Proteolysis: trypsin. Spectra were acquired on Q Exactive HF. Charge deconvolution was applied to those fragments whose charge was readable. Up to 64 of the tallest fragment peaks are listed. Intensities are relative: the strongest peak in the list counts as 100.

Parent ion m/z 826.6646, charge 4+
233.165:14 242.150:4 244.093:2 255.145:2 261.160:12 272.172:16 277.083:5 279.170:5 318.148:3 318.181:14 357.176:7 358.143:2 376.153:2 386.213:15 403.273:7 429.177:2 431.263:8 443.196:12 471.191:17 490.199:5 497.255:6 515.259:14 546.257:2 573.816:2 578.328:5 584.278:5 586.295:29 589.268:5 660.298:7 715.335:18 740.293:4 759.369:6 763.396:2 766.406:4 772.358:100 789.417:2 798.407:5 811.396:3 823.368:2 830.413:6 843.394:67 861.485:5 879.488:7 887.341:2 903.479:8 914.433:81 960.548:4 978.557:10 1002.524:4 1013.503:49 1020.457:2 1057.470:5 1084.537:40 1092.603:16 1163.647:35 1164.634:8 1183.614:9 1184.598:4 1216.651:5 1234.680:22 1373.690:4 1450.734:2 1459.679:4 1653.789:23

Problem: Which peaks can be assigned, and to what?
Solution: a2 233.165 | int(AVA) 242.150 | int(EN) 244.093 | y2-NH3 255.145 | b2 261.160 | y2 272.172 | int(EM(ox)) 277.083 | int(M(ox)VA) 318.148 | b3 318.181 | int(VEM(ox)-H2O) 358.143 | int(VEM(ox)) 376.153 | y3 386.213 | b4 431.263 | y4-H2O 497.255 | y4 515.259 | b5 578.328 | y5 586.295 | y6 715.335 | b7 766.406 | y7 772.358 | y8 843.394 | b8-H2O 861.485 | b8 879.488 | y9 914.433 | b9-H2O 960.548 | b9 978.557 | y10 1013.503 | y11 1084.537 | b10 1092.603 | b11 1163.647 | y12 1183.614 | b12-H2O 1216.651 | b12 1234.680 | y14 1459.679

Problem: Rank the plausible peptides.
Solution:
- FLGLFSTLVNAAFSYGGVEM(ox)VAVAAGEAENPR: 0.99

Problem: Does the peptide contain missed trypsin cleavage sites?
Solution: No site was missed.

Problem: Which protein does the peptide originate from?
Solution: Amino acid permease/ SLC12A domain-containing protein (SMACR_09625, A0A8S8ZFP5), residues 251 to 282.

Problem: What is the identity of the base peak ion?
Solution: For m/z 772.358, the assignment is y7: the last 7 residues (GEAENPR), charge 1+.

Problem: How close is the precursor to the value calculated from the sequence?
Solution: The error is +0.3 ppm, given a calculated m/z of 826.6643.